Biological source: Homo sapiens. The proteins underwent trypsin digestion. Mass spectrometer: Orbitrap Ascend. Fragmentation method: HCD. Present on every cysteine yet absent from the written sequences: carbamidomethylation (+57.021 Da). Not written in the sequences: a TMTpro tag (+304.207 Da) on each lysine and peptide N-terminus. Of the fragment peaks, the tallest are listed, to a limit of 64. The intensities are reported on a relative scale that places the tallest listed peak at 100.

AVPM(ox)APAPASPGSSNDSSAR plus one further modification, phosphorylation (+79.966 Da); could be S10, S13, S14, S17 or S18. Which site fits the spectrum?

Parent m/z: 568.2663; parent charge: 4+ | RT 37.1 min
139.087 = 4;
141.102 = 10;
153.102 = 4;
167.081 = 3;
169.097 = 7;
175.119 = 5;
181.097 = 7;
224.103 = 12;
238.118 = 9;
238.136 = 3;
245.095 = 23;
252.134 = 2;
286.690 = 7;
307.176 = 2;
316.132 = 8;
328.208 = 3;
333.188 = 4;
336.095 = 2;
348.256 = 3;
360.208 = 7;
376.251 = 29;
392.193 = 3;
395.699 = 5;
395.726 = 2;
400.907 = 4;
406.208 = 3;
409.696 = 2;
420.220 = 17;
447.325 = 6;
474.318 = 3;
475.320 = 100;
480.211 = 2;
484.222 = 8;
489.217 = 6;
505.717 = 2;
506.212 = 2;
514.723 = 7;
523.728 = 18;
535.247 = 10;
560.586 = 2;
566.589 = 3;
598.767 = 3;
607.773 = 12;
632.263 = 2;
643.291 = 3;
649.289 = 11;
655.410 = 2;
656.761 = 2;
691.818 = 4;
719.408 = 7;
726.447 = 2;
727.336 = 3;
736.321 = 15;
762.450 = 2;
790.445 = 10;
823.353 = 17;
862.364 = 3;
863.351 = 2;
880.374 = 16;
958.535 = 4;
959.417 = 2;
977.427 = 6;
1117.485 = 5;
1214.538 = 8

y10++ at 489.217, y8 at 823.353 and y9 at 880.374: consistent with S10, not with S13. y7 at 736.321, y8 at 823.353 and y9 at 880.374 will fit S10 but will not fit S14. The signal assigned to y4 at 420.220, y8 at 823.353 and y9 at 880.374 is compatible with S10 and not with S17. The residue carrying it is S10: AVPM(ox)APAPAS(ph)PGSSNDSSAR.

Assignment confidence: 0.99
Ion assignments: 175.119 [y1 +R]; 333.188 [y3 +SA]; 420.220 [y4 +S]; 535.247 [y5 +D]; 649.289 [y6 +N]; 736.321 [y7 +S]; 823.353 [y8 +S]; 880.374 [y9 +G]; 977.427 [y10 +P]; 489.217 [y10++]; 656.761 [y13++ +PAS(ph)]; 376.251 [b1 +A]; 475.320 [b2 +V]; 719.408 [b4 +PM(ox)]; 790.445 [b5 +A]; 958.535 [b7 +PA]; 632.263 [y6-NH3]; 862.364 [y9-H2O]; 863.351 [y9-NH3]; 959.417 [y10-H2O]; 480.211 [y10-H2O++]; 523.728 [y11-H3PO4++]; 1117.485 [y12-H3PO4]; 1214.538 [y13-H3PO4]; 607.773 [y13-H3PO4++]; 643.291 [y14-H3PO4++]; 691.818 [y15-H3PO4++]; 727.336 [y16-H3PO4++]; 655.410 [b4-CH4SO]; 726.447 [b5-CH4SO]; 348.256 [a1]; 447.325 [a2]; 762.450 [a5]; 141.102 [int AP-CO]; 169.097 [int AP]; 245.095 [int PM(ox)]; 316.132 [int PM(ox)A]; 336.095 [int PAS(ph)]; 484.222 [int PM(ox)APA]